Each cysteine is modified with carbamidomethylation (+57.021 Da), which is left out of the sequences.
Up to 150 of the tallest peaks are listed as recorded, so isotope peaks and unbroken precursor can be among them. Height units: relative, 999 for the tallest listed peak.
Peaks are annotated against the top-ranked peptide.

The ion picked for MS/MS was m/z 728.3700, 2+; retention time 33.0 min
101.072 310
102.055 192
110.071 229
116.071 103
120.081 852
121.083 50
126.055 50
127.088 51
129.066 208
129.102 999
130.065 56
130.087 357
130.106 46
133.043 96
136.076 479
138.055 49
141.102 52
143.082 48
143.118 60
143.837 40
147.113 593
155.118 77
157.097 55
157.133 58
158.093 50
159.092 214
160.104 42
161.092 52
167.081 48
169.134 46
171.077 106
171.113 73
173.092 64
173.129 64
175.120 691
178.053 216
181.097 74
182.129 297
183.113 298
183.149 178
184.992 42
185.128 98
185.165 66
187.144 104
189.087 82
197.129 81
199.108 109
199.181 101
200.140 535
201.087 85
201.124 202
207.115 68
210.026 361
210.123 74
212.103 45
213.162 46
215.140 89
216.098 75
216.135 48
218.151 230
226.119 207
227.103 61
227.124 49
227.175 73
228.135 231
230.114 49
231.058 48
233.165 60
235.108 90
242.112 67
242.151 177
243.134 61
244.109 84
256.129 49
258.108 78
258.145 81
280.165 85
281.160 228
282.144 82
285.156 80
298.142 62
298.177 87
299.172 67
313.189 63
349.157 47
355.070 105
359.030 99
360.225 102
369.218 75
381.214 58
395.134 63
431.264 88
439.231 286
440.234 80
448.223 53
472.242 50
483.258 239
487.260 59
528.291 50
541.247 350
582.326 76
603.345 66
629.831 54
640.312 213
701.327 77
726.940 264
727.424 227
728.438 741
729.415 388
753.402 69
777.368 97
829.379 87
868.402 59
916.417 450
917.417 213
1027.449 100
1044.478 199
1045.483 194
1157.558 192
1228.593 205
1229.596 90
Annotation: 175.120 (y1); 439.231 (y3); 701.327 (y5); 829.379 (y6); 916.417 (y7); 1044.478 (y8); 1157.558 (y9); 1228.593 (y10); 228.135 (b2); 299.172 (b3); 158.093 (y1-17); 1027.449 (y8-17); 210.123 (b2-18); 281.160 (b3-18); 282.144 (b3-17); 101.072 (a1); 200.140 (a2); 313.189 (int ALQ); 120.081 (imm. F); 136.076 (imm. Y); 121.083 (imm. F+i); 440.234 (y3+i); 917.417 (y7+i); 1045.483 (y8+i); 1229.596 (y10+i)
Best match: QVALQSQFN[Deamidated]TYR - fairly high, 90%
Modifications: deamidation on N9
Precursor mass error: +6.9 ppm
Matched intensity: 32%
Bond coverage: 8 of 11
Source protein: Coiled-coil domain-containing protein 40 (CCDC40, Q4G0X9)
Taxon: Homo sapiens
Residues the ladder does not order: Q1-V2, F8-N9, T10-Y11

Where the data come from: Source organism: Homo sapiens. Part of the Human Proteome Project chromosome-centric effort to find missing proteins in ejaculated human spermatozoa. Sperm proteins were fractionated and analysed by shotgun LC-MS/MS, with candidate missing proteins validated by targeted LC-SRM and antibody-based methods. The sample: material: ejaculated spermatozoa. Digestion enzyme: trypsin. Fragment ions were generated by HCD.